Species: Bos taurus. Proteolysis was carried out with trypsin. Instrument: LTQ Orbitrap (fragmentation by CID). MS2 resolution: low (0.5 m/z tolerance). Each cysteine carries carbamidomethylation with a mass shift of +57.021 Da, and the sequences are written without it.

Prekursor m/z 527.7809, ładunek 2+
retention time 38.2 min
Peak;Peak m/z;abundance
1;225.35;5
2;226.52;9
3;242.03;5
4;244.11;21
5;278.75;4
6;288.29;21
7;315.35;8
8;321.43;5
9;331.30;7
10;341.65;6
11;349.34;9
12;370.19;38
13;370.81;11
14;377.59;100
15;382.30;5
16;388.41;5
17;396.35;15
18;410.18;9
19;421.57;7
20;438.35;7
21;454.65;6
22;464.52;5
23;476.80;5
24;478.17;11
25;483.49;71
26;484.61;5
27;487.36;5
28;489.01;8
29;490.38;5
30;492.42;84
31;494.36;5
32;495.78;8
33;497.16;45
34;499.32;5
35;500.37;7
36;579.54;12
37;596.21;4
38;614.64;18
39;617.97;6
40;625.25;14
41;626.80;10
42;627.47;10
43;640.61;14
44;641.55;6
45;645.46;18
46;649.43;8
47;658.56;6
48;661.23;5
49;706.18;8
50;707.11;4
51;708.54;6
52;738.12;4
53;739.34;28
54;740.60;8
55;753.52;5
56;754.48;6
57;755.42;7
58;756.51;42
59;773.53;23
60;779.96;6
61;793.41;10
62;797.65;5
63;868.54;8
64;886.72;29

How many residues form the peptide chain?
Residue count: 10.

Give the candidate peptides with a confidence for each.
APLQQEGSPK (near certain)

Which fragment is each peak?
mz,ion
244.11,y2
331.30,y3
382.30,a4
388.41,y4
410.18,b4
483.49,y9-H2O++
492.42,y9++
499.32,y5-H2O
500.37,y5-NH3
627.47,y6-H2O
645.46,y6
649.43,b6-H2O
755.42,y7-H2O
756.51,y7-NH3
773.53,y7
793.41,b8-H2O
868.54,y8-H2O
886.72,y8

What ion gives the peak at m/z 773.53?
The annotation at m/z 773.53 is y7, which stands for the last 7 residues (QQEGSPK), charge 1+.

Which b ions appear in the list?
b4.

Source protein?
Protein piccolo (PCLO, F1N415), residues 230 to 239.

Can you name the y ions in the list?
y2, y3, y4, y6, y7, y8 and y9.